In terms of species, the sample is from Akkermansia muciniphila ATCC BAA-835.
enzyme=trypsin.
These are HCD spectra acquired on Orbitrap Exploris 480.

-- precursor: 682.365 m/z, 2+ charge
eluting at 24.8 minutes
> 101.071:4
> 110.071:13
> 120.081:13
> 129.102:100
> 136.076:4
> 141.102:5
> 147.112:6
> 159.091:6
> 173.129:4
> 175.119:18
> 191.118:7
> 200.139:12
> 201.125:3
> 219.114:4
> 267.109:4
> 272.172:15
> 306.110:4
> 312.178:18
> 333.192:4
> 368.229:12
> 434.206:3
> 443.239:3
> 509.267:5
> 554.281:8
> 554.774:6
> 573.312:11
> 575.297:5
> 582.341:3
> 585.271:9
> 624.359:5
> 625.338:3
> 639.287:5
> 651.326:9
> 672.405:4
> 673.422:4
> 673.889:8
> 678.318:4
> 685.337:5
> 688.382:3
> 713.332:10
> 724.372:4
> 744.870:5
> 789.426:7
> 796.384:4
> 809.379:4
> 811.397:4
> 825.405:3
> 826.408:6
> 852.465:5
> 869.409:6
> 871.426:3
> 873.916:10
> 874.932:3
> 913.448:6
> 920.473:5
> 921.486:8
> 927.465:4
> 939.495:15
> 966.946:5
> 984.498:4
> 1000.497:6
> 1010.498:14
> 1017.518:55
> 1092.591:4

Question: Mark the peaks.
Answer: 101.071 immonium Q; 120.081 immonium F; 129.102 y1-18; 147.112 y1; 159.091 immonium W; 191.118 a2; 219.114 b2; 333.192 y2; 443.239 b8-18(2+); 509.267 y8(2+); 573.312 y9(2+); 575.297 b5; 685.337 int(PMTLNQ); 688.382 y5; 789.426 b7; 920.473 y7; 1000.497 y8-17; 1017.518 y8

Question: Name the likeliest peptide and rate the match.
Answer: FAKPMTLNQWK - 0.99
Apparently also in the isolation window: KPPMGILDSPPSLQASDHR [z=3] - 175.119 y1; 312.178 y2; 585.271 y5; 624.359 b6; 713.332 y6; 852.465 b8; 913.448 y8; 939.495 b9; 1010.498 y9